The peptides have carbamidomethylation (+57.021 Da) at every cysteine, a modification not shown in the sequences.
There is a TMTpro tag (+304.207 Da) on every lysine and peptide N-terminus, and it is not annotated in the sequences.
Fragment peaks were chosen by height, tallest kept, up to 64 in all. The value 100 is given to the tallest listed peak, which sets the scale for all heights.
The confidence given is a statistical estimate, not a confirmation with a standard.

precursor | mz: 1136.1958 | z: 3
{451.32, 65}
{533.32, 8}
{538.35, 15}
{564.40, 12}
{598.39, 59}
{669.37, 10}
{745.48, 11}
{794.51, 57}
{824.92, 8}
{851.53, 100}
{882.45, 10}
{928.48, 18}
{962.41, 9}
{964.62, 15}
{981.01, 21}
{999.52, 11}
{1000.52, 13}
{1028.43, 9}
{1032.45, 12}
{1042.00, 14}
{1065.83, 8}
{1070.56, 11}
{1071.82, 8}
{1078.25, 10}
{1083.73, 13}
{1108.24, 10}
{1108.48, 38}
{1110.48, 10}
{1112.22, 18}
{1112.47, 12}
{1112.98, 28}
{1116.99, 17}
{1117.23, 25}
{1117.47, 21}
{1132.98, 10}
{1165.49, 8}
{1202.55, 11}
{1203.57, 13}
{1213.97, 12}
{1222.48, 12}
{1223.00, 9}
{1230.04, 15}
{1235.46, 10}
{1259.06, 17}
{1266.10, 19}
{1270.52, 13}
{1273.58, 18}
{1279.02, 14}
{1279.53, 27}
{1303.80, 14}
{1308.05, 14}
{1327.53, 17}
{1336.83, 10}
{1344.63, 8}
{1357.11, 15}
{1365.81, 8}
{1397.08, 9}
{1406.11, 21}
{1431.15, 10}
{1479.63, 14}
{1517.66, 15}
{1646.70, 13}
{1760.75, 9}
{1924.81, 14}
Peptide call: VEVLS(ph)DMDNEENYM(ox)NSGDLGPVFK
Match confidence: 75%
Not ruled out: VEVLS(ph)DM(ox)DNEENYMNSGDLGPVFK, 10%; something unlisted, 15%
These differ only in where the modification sits.
Protein match: Rhoptry surface protein CERLI1 (CERLI1, O96188)
Residues: 412-435
Protein's organism: Plasmodium falciparum
Observed mass: 3405.566 Da
What each peak is, taking the likeliest candidate:
{451.32, 65} y1
{533.32, 8} b2
{538.35, 15} unassigned
{564.40, 12} unassigned
{598.39, 59} y2
{669.37, 10} y10(2+)
{745.48, 11} b4
{794.51, 57} y4
{824.92, 8} unassigned
{851.53, 100} y5
{882.45, 10} unassigned
{928.48, 18} unassigned
{962.41, 9} unassigned
{964.62, 15} y6
{981.01, 21} unassigned
{999.52, 11} unassigned
{1000.52, 13} unassigned
{1028.43, 9} unassigned
{1032.45, 12} unassigned
{1042.00, 14} unassigned
{1065.83, 8} unassigned
{1070.56, 11} unassigned
{1071.82, 8} unassigned
{1078.25, 10} unassigned
{1083.73, 13} unassigned
{1108.24, 10} unassigned
{1108.48, 38} unassigned
{1110.48, 10} unassigned
{1112.22, 18} unassigned
{1112.47, 12} unassigned
{1112.98, 28} unassigned
{1116.99, 17} unassigned
{1117.23, 25} unassigned
{1117.47, 21} unassigned
{1132.98, 10} unassigned
{1165.49, 8} unassigned
{1202.55, 11} unassigned
{1203.57, 13} unassigned
{1213.97, 12} unassigned
{1222.48, 12} unassigned
{1223.00, 9} unassigned
{1230.04, 15} unassigned
{1235.46, 10} unassigned
{1259.06, 17} unassigned
{1266.10, 19} unassigned
{1270.52, 13} unassigned
{1273.58, 18} b8
{1279.02, 14} unassigned
{1279.53, 27} unassigned
{1303.80, 14} unassigned
{1308.05, 14} unassigned
{1327.53, 17} unassigned
{1336.83, 10} unassigned
{1344.63, 8} unassigned
{1357.11, 15} unassigned
{1365.81, 8} unassigned
{1397.08, 9} unassigned
{1406.11, 21} unassigned
{1431.15, 10} unassigned
{1479.63, 14} unassigned
{1517.66, 15} unassigned
{1646.70, 13} unassigned
{1760.75, 9} unassigned
{1924.81, 14} unassigned

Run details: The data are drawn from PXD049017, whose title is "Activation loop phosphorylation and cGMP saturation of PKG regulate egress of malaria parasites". Material from Plasmodium falciparum 3D7 was analysed. Sample details: strain: 3D7; material: schizonts; treatment: compound 2 for 2 h then washout for 15 min; extract: phosphopeptides (SMOAC TiO2 and Fe-NTA), high pH reversed-phase fraction; tmt mix: PKG-GFP control, pkg T695A and pkg T695E lines (rapamycin treated), 3 biological x 2 technical replicates; fraction: 4. Proteins were subjected to digestion with trypsin. Measured on Orbitrap Eclipse (CID).